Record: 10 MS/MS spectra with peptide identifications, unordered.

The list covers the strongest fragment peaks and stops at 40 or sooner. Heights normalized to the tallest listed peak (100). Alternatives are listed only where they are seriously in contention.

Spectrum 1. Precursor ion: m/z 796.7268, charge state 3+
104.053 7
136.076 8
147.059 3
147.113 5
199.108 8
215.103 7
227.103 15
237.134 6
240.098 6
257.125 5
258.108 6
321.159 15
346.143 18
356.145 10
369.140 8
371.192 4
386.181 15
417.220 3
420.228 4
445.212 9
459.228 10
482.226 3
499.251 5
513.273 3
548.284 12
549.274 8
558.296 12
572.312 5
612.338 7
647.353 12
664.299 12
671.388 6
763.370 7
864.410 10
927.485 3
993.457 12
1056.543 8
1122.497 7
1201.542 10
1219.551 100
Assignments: 1219.551 is y10 | 346.143 is b3 | 227.103 is internal PE | 321.159 is y2 | 664.299 is y5 | 558.296 is b5 | 993.457 is y8 | 356.145 is internal PEE | 1201.542 is y10-H2O | 459.228 is internal DMVL | 864.410 is y7 | 445.212 is b4 | 199.108 is internal PE-CO | 1056.543 is b9 | 549.274 is y4 | 763.370 is y6 | 104.053 is Imm-M | 215.103 is b2 | 1122.497 is y9 | 258.108 is internal QE | 240.098 is internal QE-H2O | 499.251 is internal IQQE | 257.125 is internal QQ | 147.113 is y1 | 420.228 is y3 | 371.192 is internal QEI | 417.220 is a4
Potential peptides:
1. VDMVLIQQEIPEETVDEVC[+71.0371]K [90%]

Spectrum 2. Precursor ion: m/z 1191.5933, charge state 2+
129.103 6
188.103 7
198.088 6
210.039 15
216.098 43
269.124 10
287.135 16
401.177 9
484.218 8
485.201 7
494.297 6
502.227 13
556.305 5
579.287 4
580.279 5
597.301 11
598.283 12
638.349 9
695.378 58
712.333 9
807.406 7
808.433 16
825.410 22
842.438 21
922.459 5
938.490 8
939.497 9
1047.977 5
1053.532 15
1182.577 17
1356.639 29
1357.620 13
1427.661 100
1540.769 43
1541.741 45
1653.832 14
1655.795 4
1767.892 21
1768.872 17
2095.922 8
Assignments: 1427.661 is y13 | 695.378 is y7 | 1540.769 is y14 | 216.098 is b2 | 1356.639 is y12 | 825.410 is b8-NH3 | 842.438 is b8 | 1767.892 is y16 | 1182.577 is y11 | 287.135 is b3 | 1053.532 is y10 | 1653.832 is y15 | 502.227 is b5 | 598.283 is b6-NH3 | 597.301 is b6-H2O | 269.124 is b3-H2O | 638.349 is y6 | 401.177 is b4 | 939.497 is y9 | 712.333 is b7-NH3 | 938.490 is b9-NH3 | 484.218 is b5-H2O | 485.201 is b5-NH3 | 188.103 is a2 | 129.103 is y1-H2O | 494.297 is y4 | 198.088 is b2-H2O | 922.459 is y9-NH3
Potential peptides:
1. NTANTLNIIAC[+71.0371]ENMIGGSSFLK [90%]

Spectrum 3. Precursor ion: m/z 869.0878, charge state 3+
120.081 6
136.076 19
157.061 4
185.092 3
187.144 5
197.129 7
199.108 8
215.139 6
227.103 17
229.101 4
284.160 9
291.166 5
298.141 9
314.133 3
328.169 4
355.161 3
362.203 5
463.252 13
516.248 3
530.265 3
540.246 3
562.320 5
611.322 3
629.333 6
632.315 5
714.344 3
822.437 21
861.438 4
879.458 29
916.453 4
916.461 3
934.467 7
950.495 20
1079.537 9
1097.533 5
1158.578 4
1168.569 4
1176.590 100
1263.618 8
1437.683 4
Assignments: 1176.590 is y12 | 879.458 is y9 | 822.437 is y8 | 950.495 is y10 | 136.076 is Imm-Y | 227.103 is internal PE | 463.252 is y5 | 1079.537 is y11 | 284.160 is b3-H2O | 298.141 is internal PEA | 199.108 is internal PE-CO | 1263.618 is y13 | 934.467 is b9 | 197.129 is b2-H2O | 215.139 is b2 | 120.081 is Imm-F | 629.333 is b6 | 187.144 is a2 | 362.203 is y4 | 562.320 is y6 | 291.166 is y3 | 632.315 is y13 2+ | 1097.533 is b10 | 229.101 is internal PM | 328.169 is internal PMV | 1158.578 is y12-H2O | 1168.569 is b11 | 861.438 is y9-H2O | 1437.683 is y15 | 314.133 is internal SPE | 916.461 is b9-H2O | 611.322 is b6-H2O | 185.092 is internal SP | 530.265 is b5 | 355.161 is internal PEAG
Potential peptides:
1. ITSPMVGTFYASSSPEAGPYVTAGSK [99%]

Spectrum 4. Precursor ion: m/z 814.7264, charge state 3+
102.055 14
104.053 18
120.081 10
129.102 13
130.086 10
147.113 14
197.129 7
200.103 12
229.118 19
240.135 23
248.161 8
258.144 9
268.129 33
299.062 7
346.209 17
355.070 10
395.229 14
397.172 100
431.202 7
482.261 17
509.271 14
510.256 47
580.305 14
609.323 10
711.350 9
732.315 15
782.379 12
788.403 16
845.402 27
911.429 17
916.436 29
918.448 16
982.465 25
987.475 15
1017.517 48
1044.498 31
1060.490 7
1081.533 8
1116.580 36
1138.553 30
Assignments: 1044.498 is b10 | 1138.553 is y11 | 916.436 is b8 | 845.402 is b7 | 982.465 is y9 | 104.053 is Imm-M | 911.429 is y8 | 346.209 is y3 | 732.315 is b6 | 987.475 is b9 | 147.113 is y1 | 509.271 is y4 | 580.305 is y5 | 102.055 is Imm-E | 129.102 is y1-H2O | 782.379 is y7 | 200.103 is internal AAG | 130.086 is y1-NH3 | 711.350 is y6 | 258.144 is y2-NH3 | 1081.533 is y10
Potential peptides:
1. MC[+71.0371]NQIAIAAGM[+15.9949]IGVAEAMAYAQK [90%]

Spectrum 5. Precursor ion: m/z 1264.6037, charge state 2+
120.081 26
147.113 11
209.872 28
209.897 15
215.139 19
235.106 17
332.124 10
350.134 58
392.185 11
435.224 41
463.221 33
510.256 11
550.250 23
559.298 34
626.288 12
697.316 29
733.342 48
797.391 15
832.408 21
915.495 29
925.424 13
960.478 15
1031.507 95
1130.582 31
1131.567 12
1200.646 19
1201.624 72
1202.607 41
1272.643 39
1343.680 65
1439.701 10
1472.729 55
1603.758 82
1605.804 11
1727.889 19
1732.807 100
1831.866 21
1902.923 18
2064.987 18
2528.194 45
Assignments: 1732.807 is y15 | 1031.507 is y8 | 1603.758 is y14 | 1201.624 is y10 | 1343.680 is y12 | 350.134 is b3 | 1472.729 is y13 | 733.342 is y5 | 2528.194 is precursor | 435.224 is a4 | 1272.643 is y11 | 559.298 is y4 | 463.221 is b4 | 1130.582 is y9 | 697.316 is b6 | 120.081 is Imm-F | 832.408 is y6 | 1831.866 is y16 | 1902.923 is y17 | 235.106 is b2 | 960.478 is y7 | 925.424 is b8 | 626.288 is b5 | 147.113 is y1 | 332.124 is b3-H2O
Potential peptides:
1. FSDLYAVEMEAAAVAQVC[+71.0371]HQFK [90%]

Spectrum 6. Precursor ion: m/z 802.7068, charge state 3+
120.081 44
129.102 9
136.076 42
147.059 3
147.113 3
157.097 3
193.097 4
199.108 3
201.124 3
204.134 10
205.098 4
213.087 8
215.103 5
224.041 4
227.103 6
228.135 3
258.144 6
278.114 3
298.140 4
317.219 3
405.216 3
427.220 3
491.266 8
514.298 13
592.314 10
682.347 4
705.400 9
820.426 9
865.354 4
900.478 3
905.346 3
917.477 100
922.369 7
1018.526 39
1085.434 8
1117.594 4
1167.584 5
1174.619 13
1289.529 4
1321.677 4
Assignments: 917.477 is y8 | 120.081 is Imm-F | 136.076 is Imm-Y | 1018.526 is y9 | 1174.619 is y11 | 204.134 is y2 | 592.314 is y5 | 705.400 is y6 | 820.426 is y7 | 129.102 is y1-H2O | 491.266 is y4 | 1085.434 is b9 | 213.087 is internal PD | 922.369 is b8 | 258.144 is internal GVT | 215.103 is b2 | 1117.594 is y10 | 205.098 is internal FG | 1289.529 is b11 | 1321.677 is y12 | 865.354 is b7 | 147.113 is y1 | 201.124 is internal VT | 157.097 is internal GV | 427.220 is internal TPDL | 199.108 is internal TP | 905.346 is b8-NH3 | 405.216 is internal FGVT | 317.219 is y3 | 278.114 is internal YN
Potential peptides:
1. VDYNC[+71.0371]AQGYFGVTPDLTC[+71.0371]LGK [90%]

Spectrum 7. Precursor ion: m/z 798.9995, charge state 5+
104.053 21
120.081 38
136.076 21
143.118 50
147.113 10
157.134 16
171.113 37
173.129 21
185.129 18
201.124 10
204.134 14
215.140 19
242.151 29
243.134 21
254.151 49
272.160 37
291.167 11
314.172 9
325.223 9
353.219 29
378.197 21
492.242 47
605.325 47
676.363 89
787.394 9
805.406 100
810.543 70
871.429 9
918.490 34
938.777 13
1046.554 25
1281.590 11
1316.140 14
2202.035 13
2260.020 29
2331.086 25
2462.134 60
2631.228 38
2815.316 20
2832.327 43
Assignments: 805.406 is y8 | 676.363 is y7 | 143.118 is a2 | 254.151 is b3-H2O | 492.242 is y5 | 605.325 is y6 | 2832.327 is b26 | 120.081 is Imm-F | 171.113 is b2 | 272.160 is b3 | 918.490 is y9 | 242.151 is internal LQ | 353.219 is b4-H2O | 1046.554 is y11 | 243.134 is internal LE | 378.197 is y4 | 104.053 is Imm-M | 173.129 is internal TV-CO | 2815.316 is b26-NH3 | 215.140 is internal LT | 185.129 is internal AL | 157.134 is internal AL-CO | 204.134 is y2 | 291.167 is y3 | 201.124 is internal TV | 147.113 is y1 | 787.394 is y8-H2O | 314.172 is internal ALE
Potential peptides:
1. GLTVMENLLQGHPDIQAVFAHNDEMALGALEAINSSGK [90%]

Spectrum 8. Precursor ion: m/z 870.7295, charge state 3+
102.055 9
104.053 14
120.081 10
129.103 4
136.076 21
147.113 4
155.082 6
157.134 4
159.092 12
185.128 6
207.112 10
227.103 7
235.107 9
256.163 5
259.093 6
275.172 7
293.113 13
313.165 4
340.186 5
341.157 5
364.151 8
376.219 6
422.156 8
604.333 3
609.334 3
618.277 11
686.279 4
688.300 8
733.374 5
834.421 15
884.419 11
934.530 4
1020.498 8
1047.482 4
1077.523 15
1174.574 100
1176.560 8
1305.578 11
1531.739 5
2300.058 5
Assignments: 1174.574 is y11 | 136.076 is Imm-Y | 834.421 is y8 | 1077.523 is y10 | 104.053 is Imm-M | 293.113 is internal YE | 159.092 is Imm-W | 884.419 is b8 | 618.277 is internal PVYEE | 1305.578 is b11 | 102.055 is Imm-E | 688.300 is b6 | 422.156 is internal YEE | 1020.498 is y9 | 227.103 is internal EP | 275.172 is y3 | 259.093 is internal EE | 155.082 is internal PG | 376.219 is y4 | 185.128 is b2 | 256.163 is b3 | 733.374 is y7 | 1047.482 is b9 | 157.134 is a2 | 686.279 is internal PGWTED | 147.113 is y1 | 129.103 is y1-H2O | 604.333 is y6
Potential peptides:
1. ALAEC[+71.0371]EPVYEEMPGWTEDITGAK [90%]

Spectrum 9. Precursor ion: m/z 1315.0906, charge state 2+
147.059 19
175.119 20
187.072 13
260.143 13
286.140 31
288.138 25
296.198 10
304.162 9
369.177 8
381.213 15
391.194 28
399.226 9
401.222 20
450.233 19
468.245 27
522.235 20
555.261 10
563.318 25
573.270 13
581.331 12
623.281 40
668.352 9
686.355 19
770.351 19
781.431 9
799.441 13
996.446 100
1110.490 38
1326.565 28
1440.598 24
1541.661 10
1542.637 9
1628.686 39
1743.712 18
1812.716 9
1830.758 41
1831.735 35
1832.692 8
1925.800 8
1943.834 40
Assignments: 996.446 is y8 | 1830.758 is y16 | 1943.834 is y17 | 623.281 is y5 | 1628.686 is y14 | 1110.490 is y9 | 286.140 is b3 | 1326.565 is y11 | 391.194 is y3 | 288.138 is internal LC[+71.0371] | 1440.598 is y12 | 175.119 is y1 | 522.235 is y4 | 401.222 is internal LC[+71.0371]L | 770.351 is y6 | 686.355 is b6 | 1743.712 is y15 | 381.213 is b4-H2O | 260.143 is internal LC[+71.0371]-CO | 573.270 is b5 | 799.441 is b7 | 187.072 is b2 | 1541.661 is y13 | 555.261 is b5-H2O | 304.162 is y2 | 399.226 is b4 | 781.431 is b7-H2O
Potential peptides:
1. EGVLC[+71.0371]LLSDSTNSENPEFTMSER [90%]

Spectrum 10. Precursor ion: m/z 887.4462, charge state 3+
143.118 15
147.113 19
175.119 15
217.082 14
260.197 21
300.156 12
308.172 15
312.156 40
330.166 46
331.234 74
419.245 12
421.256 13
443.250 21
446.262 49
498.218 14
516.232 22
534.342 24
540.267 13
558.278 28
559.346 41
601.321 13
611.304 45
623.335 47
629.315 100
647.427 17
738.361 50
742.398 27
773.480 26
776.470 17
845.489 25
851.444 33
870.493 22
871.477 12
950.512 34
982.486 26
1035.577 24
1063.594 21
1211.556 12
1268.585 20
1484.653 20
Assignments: 738.361 is y6 | 623.335 is y5 | 330.166 is internal LDT | 312.156 is internal LDT-H2O | 950.512 is b8 | 851.444 is y7 | 982.486 is y8 | 534.342 is b5 | 1063.594 is b9 | 443.250 is internal ILDT | 1484.653 is y13 | 1268.585 is y11 | 776.470 is b7 | 647.427 is b6 | 308.172 is b3 | 175.119 is y1 | 143.118 is a2 | 421.256 is b4 | 1211.556 is y10 | 419.245 is y3
Potential peptides:
1. IGHLLIEC[+71.0371]ILDTGNDMIDGFIMR [90%]

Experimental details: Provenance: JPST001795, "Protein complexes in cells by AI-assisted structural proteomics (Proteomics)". The sample material stems from Bacillus subtilis subsp. subtilis str. 168. The digesting enzyme was trypsin. Note that the instrument was Q Exactive.